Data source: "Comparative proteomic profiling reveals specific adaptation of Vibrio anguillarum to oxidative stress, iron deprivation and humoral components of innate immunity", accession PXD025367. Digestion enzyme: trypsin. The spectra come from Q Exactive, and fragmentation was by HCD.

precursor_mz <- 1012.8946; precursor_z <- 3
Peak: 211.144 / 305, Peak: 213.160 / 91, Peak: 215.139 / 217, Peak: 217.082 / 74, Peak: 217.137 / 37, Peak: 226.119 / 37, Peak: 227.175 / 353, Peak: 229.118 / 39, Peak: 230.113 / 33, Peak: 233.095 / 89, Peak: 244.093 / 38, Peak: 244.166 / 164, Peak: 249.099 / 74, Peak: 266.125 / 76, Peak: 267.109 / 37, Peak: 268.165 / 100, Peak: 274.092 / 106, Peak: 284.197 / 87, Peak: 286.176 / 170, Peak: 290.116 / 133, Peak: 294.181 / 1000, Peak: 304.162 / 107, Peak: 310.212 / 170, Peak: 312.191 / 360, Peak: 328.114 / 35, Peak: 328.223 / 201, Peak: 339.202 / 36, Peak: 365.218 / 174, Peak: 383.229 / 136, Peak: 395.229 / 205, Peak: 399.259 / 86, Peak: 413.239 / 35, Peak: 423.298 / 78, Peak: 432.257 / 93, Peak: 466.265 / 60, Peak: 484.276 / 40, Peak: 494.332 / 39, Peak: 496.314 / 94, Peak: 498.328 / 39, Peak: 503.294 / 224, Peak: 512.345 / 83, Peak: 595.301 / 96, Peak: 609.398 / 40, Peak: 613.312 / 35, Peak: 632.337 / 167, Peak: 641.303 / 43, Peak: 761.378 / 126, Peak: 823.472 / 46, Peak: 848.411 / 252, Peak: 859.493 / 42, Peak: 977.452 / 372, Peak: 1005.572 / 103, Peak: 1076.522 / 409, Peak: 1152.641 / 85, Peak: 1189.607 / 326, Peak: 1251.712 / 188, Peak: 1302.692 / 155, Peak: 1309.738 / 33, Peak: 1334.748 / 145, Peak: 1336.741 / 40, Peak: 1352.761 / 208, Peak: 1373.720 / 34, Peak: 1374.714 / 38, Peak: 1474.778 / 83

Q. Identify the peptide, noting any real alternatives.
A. ILTLAVEHQFVTPLTALLVESEEAKER
Estimated confidence: 99%

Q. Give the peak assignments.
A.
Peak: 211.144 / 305 [int PL], Peak: 213.160 / 91 [int LV], Peak: 215.139 / 217 [int LT], Peak: 217.082 / 74 [int ES], Peak: 217.137 / 37 [unknown], Peak: 226.119 / 37 [unknown], Peak: 227.175 / 353 [b2], Peak: 229.118 / 39 [int VE], Peak: 230.113 / 33 [unknown], Peak: 233.095 / 89 [unknown], Peak: 244.093 / 38 [unknown], Peak: 244.166 / 164 [unknown], Peak: 249.099 / 74 [int EH-H2O], Peak: 266.125 / 76 [int HQ], Peak: 267.109 / 37 [int EH], Peak: 268.165 / 100 [int TLA-H2O], Peak: 274.092 / 106 [unknown], Peak: 284.197 / 87 [int LAV], Peak: 286.176 / 170 [int TLA], Peak: 290.116 / 133 [unknown], Peak: 294.181 / 1000 [int TPL-H2O], Peak: 304.162 / 107 [y2], Peak: 310.212 / 170 [b3-H2O], Peak: 312.191 / 360 [int TPL], Peak: 328.114 / 35 [unknown], Peak: 328.223 / 201 [b3], Peak: 339.202 / 36 [unknown], Peak: 365.218 / 174 [unknown], Peak: 383.229 / 136 [int PLTA], Peak: 395.229 / 205 [unknown], Peak: 399.259 / 86 [int LTLA], Peak: 413.239 / 35 [int LAVE], Peak: 423.298 / 78 [b4-H2O], Peak: 432.257 / 93 [y3], Peak: 466.265 / 60 [unknown], Peak: 484.276 / 40 [unknown], Peak: 494.332 / 39 [b5-H2O], Peak: 496.314 / 94 [int PLTAL], Peak: 498.328 / 39 [unknown], Peak: 503.294 / 224 [y4], Peak: 512.345 / 83 [b5], Peak: 595.301 / 96 [y10 2+], Peak: 609.398 / 40 [int PLTALL], Peak: 613.312 / 35 [unknown], Peak: 632.337 / 167 [y5], Peak: 641.303 / 43 [unknown], Peak: 761.378 / 126 [y6], Peak: 823.472 / 46 [b15-H2O 2+], Peak: 848.411 / 252 [y7], Peak: 859.493 / 42 [unknown], Peak: 977.452 / 372 [y8], Peak: 1005.572 / 103 [b9], Peak: 1076.522 / 409 [y9], Peak: 1152.641 / 85 [b10], Peak: 1189.607 / 326 [y10], Peak: 1251.712 / 188 [b11], Peak: 1302.692 / 155 [y11], Peak: 1309.738 / 33 [unknown], Peak: 1334.748 / 145 [b12-H2O], Peak: 1336.741 / 40 [unknown], Peak: 1352.761 / 208 [b12], Peak: 1373.720 / 34 [y12], Peak: 1374.714 / 38 [y12 isotope], Peak: 1474.778 / 83 [y13]